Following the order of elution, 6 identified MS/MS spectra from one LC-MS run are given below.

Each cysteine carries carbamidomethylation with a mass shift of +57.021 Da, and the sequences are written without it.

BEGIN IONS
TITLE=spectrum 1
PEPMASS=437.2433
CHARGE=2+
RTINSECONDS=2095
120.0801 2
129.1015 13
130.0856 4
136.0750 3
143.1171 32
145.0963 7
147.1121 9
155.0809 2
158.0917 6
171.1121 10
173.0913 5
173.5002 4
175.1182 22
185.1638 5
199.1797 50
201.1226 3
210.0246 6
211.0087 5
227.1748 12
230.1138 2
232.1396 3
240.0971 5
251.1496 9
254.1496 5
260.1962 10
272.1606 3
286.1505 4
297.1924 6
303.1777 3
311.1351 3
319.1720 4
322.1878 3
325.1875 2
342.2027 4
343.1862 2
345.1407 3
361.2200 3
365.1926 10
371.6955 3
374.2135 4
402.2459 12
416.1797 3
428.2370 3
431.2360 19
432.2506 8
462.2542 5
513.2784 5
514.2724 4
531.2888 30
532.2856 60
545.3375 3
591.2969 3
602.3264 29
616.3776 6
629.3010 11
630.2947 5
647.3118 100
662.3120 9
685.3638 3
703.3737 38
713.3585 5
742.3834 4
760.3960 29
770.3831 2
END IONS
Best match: GLTAEQVR, 95%
Precursor mass error: +0.5 ppm | Intensity explained: 29% | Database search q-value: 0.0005 | Neutral mass: 872.472 Da | Residues the ladder does not order: G1-L2, Q6-V7
Peak labels: y1 at 175.1182, y3 at 402.2459, y4 at 531.2888, y5 at 602.3264, y6 at 703.3737, b2 at 171.1121, b3 at 272.1606, y1-NH3 at 158.0917, y4-H2O at 513.2784, y6-H2O at 685.3638, y6-H2O 2+ at 343.1862, b3-H2O at 254.1496, b4-H2O at 325.1875, a2 at 143.1171, precursor-H2O 2+ at 428.2370

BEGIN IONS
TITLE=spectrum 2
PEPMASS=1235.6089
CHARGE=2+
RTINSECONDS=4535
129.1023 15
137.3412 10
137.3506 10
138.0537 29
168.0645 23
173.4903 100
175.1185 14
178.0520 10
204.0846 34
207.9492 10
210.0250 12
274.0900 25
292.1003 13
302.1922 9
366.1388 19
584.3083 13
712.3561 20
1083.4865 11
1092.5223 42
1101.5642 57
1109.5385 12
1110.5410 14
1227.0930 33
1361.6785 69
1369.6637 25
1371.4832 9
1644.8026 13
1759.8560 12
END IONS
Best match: TGKPEAQGGPWPYPSSQTQQAVR, 90%
Precursor mass error: -0.2 ppm | Intensity explained: 47% | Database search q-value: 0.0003 | Neutral mass: 2469.203 Da | Residues the ladder does not order: T1-K3, P4-A6, P10-W11, P12-Y13, P14-V22
Peak labels: y1 at 175.1185, y10 at 1101.5642, y12 at 1361.6785, y14 at 1644.8026, y20 2+ at 1092.5223, b6 at 584.3083, b7 at 712.3561, b11 at 1109.5385, b13 at 1369.6637, precursor-NH3 2+ at 1227.0930, b11 isotope at 1110.5410

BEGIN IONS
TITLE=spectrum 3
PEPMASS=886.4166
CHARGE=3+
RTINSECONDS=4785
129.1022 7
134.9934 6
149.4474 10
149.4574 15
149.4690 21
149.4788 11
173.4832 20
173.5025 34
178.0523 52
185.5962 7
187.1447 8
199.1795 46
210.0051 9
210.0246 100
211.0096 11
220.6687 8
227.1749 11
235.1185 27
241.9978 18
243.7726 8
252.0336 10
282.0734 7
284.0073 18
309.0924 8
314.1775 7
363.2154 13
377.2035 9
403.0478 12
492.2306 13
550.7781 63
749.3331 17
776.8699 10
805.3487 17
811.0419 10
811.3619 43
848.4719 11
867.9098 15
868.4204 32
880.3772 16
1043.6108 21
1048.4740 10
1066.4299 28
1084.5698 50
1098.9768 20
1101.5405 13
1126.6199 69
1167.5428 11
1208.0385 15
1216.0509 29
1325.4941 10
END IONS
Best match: LLPHKPQLFQDNCGEMEQDTEK, 90%
Precursor mass error: +0.7 ppm | Intensity explained: 19% | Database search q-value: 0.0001 | Neutral mass: 2656.228 Da | Residues the ladder does not order: P3-H4, K5-C13, G14-E15, E17-Q18, T20-K22
Peak labels: y3 at 377.2035, y4 at 492.2306, y6 at 749.3331, y7 at 880.3772, y9 at 1066.4299, y18 2+ at 1098.9768, y20 2+ at 1216.0509, b2 at 227.1749, y1-H2O at 129.1022, a2 at 199.1795

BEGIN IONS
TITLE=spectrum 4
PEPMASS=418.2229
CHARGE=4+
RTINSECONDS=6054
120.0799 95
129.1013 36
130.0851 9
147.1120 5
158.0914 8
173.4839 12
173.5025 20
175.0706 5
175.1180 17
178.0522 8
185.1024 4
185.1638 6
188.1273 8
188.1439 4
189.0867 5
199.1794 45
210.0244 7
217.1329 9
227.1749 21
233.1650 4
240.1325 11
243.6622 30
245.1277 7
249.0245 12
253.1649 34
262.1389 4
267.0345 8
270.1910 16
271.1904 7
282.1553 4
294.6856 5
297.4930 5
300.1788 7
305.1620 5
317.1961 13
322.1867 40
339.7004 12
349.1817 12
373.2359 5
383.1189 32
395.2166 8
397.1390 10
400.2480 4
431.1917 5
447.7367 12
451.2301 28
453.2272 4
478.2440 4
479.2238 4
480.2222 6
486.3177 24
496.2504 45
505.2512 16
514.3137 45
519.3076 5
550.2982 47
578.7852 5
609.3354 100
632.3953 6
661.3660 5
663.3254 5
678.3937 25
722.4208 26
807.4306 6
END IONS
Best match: IRPFFDSEKVEFR, 99%
Precursor mass error: +0.1 ppm | Intensity explained: 49% | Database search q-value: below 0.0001 | Neutral mass: 1668.862 Da | Residues the ladder does not order: I1-R2, P3-F4
Peak labels: y1 at 175.1180, y2 at 322.1867, y3 at 451.2301, y4 at 550.2982, y5 at 678.3937, y5 2+ at 339.7004, y6 at 807.4306, y7 2+ at 447.7367, y8 2+ at 505.2512, y9 2+ at 578.7852, b2 at 270.1910, b4 at 514.3137, y1-NH3 at 158.0914, y2-NH3 at 305.1620, y5-NH3 at 661.3660, y6-H2O 2+ at 395.2166, y8-H2O 2+ at 496.2504, b2-NH3 at 253.1649, a4 at 486.3177, PF-CO internal at 217.1329, PF internal at 245.1277, F immonium at 120.0799

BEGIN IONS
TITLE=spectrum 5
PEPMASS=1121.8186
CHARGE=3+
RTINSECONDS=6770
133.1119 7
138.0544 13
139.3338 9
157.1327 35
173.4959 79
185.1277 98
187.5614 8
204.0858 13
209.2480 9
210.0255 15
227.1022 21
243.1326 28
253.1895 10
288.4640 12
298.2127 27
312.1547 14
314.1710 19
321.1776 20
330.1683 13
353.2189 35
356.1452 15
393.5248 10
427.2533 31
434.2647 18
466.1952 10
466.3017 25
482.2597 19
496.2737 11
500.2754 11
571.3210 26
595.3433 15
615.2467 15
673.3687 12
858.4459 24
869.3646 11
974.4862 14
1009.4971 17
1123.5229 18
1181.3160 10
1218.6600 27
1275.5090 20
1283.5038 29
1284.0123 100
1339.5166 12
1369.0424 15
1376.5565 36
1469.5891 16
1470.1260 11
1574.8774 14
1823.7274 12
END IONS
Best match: IALESVGQPEEQMESGNCSGGDDDWTHLSSK, 90%
Precursor mass error: +1.1 ppm | Intensity explained: 38% | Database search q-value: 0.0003 | Neutral mass: 3362.434 Da | Residues the ladder does not order: I1-A2, S5-Q8, P9-D24, W25-T26, S29-K31
Peak labels: y3 at 321.1776, y4 at 434.2647, y5 at 571.3210, y7 at 858.4459, y23 2+ at 1283.5038, b2 at 185.1277, b3 at 298.2127, b4 at 427.2533, b5-H2O at 496.2737, b6-H2O at 595.3433, a2 at 157.1327, LES-H2O internal at 312.1547, ALE internal at 314.1710, LES internal at 330.1683, PEE internal at 356.1452, PEEQM internal at 615.2467

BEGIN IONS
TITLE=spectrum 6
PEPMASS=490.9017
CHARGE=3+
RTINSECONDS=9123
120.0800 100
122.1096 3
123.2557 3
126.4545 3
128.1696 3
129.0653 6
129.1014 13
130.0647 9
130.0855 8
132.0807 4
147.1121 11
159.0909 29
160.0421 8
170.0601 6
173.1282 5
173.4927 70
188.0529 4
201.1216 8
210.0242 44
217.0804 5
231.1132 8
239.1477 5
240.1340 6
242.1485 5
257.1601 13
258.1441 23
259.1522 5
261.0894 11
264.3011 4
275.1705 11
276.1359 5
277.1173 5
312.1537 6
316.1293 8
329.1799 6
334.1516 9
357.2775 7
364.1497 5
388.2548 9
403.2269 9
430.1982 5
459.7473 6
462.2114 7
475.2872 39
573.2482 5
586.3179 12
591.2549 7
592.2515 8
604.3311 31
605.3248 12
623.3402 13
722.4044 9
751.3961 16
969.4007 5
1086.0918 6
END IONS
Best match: AGFWEEFESLQK, 99%
Precursor mass error: +0.4 ppm | Intensity explained: 59% | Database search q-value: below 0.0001 | Neutral mass: 1469.683 Da | Residues the ladder does not order: A1-G2
Peak labels: y1 at 147.1121, y2 at 275.1705, y3 at 388.2548, y4 at 475.2872, y5 at 604.3311, y6 at 751.3961, b2 at 129.0653, b3 at 276.1359, b4 at 462.2114, b5 at 591.2549, y1-H2O at 129.1014, y1-NH3 at 130.0855, y2-H2O at 257.1601, y2-NH3 at 258.1441, y5-H2O at 586.3179, b5-H2O at 573.2482, SL-CO internal at 173.1282, SL internal at 201.1216, ES internal at 217.0804, LQ internal at 242.1485, EF internal at 277.1173, WE internal at 316.1293, SLQ internal at 329.1799, FW internal at 334.1516, FES internal at 364.1497, F immonium at 120.0800, W immonium at 159.0909

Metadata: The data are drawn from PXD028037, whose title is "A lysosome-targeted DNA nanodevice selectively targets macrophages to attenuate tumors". Taxonomy: Mus musculus. Cells lysed in 4% sodium deoxycholate, reduced with DTT, alkylated with iodoacetamide, trypsin digested overnight, SDC removed by TFA precipitation, desalted on Oasis HLB µElution plate; LC-MS/MS on Orbitrap Fusion Lumos. enzyme=trypsin. Fragment spectra were generated by HCD and measured on Orbitrap Fusion Lumos.